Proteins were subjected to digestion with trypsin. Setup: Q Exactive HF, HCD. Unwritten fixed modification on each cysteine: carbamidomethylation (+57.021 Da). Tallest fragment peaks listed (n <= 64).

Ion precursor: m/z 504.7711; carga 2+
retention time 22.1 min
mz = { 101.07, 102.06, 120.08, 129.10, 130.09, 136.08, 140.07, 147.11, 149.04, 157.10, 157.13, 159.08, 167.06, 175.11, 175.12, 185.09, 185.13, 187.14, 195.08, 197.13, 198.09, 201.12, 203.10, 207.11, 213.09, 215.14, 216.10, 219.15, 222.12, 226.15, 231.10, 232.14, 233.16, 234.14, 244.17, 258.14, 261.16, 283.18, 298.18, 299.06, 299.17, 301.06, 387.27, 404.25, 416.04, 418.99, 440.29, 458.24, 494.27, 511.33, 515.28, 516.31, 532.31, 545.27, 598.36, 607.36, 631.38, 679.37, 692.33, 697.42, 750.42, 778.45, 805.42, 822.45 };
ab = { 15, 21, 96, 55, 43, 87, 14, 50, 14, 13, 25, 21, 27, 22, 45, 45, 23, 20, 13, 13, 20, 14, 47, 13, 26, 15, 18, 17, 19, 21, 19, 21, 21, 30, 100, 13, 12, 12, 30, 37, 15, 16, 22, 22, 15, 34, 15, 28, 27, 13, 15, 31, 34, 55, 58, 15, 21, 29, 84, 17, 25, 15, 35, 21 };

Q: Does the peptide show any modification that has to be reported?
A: Modifications to report: none.

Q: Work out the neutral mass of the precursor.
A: The calculation (m/z − 1.00728) × 2 returns 1007.528 Da.

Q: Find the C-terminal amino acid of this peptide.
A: Residue: lysine (K).

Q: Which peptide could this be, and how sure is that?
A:
  ETFVQAVSK (near certain, 99%)

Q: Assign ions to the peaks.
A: 101.07: imm. Q, 102.06: a1, 120.08: imm. F, 129.10: y1-H2O, 130.09: y1-NH3, 147.11: y1, 203.10: a2, 213.09: b2-H2O, 231.10: b2, 234.14: y2, 258.14: y5-NH3++, 299.17: internal VQA, 404.25: y4, 515.28: y5-NH3, 532.31: y5, 631.38: y6, 778.45: y7

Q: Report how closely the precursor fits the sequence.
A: The deviation from the calculated m/z of 504.7717 is -1.1 ppm.

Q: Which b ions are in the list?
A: b2.

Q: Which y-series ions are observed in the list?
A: y1, y2, y4, y5, y6 and y7.